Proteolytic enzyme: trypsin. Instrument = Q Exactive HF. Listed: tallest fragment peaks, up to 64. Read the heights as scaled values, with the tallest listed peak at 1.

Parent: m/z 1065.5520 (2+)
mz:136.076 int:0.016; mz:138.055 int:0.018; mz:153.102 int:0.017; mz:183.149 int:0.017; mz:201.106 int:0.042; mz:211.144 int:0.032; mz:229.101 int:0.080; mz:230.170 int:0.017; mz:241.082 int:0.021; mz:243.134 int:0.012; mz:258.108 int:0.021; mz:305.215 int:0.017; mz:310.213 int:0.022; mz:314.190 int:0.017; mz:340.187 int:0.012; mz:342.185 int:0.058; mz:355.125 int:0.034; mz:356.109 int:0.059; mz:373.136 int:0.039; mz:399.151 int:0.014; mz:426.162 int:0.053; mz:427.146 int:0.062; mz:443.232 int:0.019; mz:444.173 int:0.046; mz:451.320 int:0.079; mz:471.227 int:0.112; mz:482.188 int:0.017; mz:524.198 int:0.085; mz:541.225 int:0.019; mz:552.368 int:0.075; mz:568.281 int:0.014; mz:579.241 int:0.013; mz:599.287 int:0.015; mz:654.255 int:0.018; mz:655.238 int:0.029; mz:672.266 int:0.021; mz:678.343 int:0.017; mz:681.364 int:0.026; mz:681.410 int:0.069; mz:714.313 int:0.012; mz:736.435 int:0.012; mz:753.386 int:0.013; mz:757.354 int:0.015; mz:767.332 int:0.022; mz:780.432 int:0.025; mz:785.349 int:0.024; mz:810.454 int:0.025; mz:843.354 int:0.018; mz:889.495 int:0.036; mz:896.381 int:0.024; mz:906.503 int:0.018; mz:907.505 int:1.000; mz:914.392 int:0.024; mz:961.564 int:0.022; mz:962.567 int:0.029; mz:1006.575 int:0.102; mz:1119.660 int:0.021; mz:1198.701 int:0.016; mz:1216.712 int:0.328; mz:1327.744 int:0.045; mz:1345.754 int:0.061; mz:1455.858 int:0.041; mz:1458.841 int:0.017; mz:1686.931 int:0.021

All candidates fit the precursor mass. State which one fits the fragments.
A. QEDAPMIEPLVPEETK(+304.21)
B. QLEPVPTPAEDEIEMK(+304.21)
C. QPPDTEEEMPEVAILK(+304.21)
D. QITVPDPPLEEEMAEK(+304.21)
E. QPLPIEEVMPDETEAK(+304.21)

A
Number of matched b and y ions: 18 for A, 1 for B, 1 for C, 1 for D and 2 for E.

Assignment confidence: very strong, 99%
Fragment assignments:
- internal-PL-CO, 183.149
- internal-PM-CO, 201.106
- internal-PL, 211.144
- internal-PM, 229.101
- b2-NH3, 241.082
- internal-IE, 243.134
- b2, 258.108
- intact tag, 305.215
- internal-PLV, 310.213
- internal-IEP, 340.187
- internal-PMI, 342.185
- b3-H2O, 355.125
- b3-NH3, 356.109
- b3, 373.136
- b4-H2O, 426.162
- b4-NH3, 427.146
- b4, 444.173
- y1, 451.320
- internal-PMIE, 471.227
- b5-NH3, 524.198
- b5, 541.225
- y2, 552.368
- internal-PMIEP, 568.281
- b6-H2O, 654.255
- b6-NH3, 655.238
- b6, 672.266
- internal-PMIEPL, 681.364
- y3, 681.410
- a7, 757.354
- b7, 785.349
- y4, 810.454
- y5-H2O, 889.495
- b8-H2O, 896.381
- y5, 907.505
- b8, 914.392
- y6, 1006.575
- y7, 1119.660
- y8-H2O, 1198.701
- y8, 1216.712
- y9-H2O, 1327.744
- y9, 1345.754
- y10, 1458.841
- y12, 1686.931